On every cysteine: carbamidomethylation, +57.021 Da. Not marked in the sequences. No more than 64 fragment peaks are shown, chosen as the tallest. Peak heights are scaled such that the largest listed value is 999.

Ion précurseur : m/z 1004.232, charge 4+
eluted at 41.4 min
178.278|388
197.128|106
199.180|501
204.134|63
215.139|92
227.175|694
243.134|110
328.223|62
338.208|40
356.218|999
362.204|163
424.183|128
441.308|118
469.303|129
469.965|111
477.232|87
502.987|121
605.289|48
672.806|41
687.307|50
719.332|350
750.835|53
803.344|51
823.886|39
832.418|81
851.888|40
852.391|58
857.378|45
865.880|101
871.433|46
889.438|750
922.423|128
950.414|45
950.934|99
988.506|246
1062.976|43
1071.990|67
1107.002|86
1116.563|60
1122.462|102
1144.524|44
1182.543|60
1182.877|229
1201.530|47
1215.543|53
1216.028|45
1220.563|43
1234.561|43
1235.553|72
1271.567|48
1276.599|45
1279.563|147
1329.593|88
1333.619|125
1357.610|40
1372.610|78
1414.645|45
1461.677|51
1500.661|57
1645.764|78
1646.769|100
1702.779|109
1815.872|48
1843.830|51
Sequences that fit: {"ILEIPGPGDNQHFGDLHQTELGPSGAGCQVGINQN(+0.98)GTGK": "90%"}
PTMs: deamidation on N35
Calculated mass: 4012.8974 Da
Protein: Enhancer of mRNA-decapping protein 3 (EDC3, Q96F86)
Precursor neutral mass: 4012.899 Da
Order taken from the database: P5-E20, P23-S24, G25-A26, G36-T37, G38-K39
Identified fragments:
178.278|388 (?)
197.128|106 (?)
199.180|501 (a2)
204.134|63 (y2)
215.139|92 (internal LE-28)
227.175|694 (b2)
243.134|110 (internal LE)
328.223|62 (a3)
338.208|40 (b3-18)
356.218|999 (b3)
362.204|163 (y4)
424.183|128 (internal PGPGD)
441.308|118 (a4)
469.303|129 (b4)
469.965|111 (?)
477.232|87 (y5)
502.987|121 (?)
605.289|48 (y6)
672.806|41 (?)
687.307|50 (?)
719.332|350 (y7)
750.835|53 (?)
803.344|51 (?)
823.886|39 (?)
832.418|81 (y8)
851.888|40 (y18(2+))
852.391|58 (y18(2+)+i)
857.378|45 (?)
865.880|101 (?)
871.433|46 (y9-18)
889.438|750 (y9)
922.423|128 (?)
950.414|45 (?)
950.934|99 (?)
988.506|246 (y10)
1062.976|43 (?)
1071.990|67 (?)
1107.002|86 (?)
1116.563|60 (y11)
1122.462|102 (?)
1144.524|44 (?)
1182.543|60 (y35(3+))
1182.877|229 (y35(3+)+i)
1201.530|47 (?)
1215.543|53 (?)
1216.028|45 (?)
1220.563|43 (?)
1234.561|43 (?)
1235.553|72 (?)
1271.567|48 (?)
1276.599|45 (y12)
1279.563|147 (?)
1329.593|88 (?)
1333.619|125 (y13)
1357.610|40 (?)
1372.610|78 (?)
1414.645|45 (?)
1461.677|51 (y15)
1500.661|57 (?)
1645.764|78 (y17)
1646.769|100 (y17+i)
1702.779|109 (y18)
1815.872|48 (y19)
1843.830|51 (?)

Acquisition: The study covers Homo sapiens and Mus musculus. The protease used was trypsin. Acquired on Orbitrap Fusion Lumos with HCD.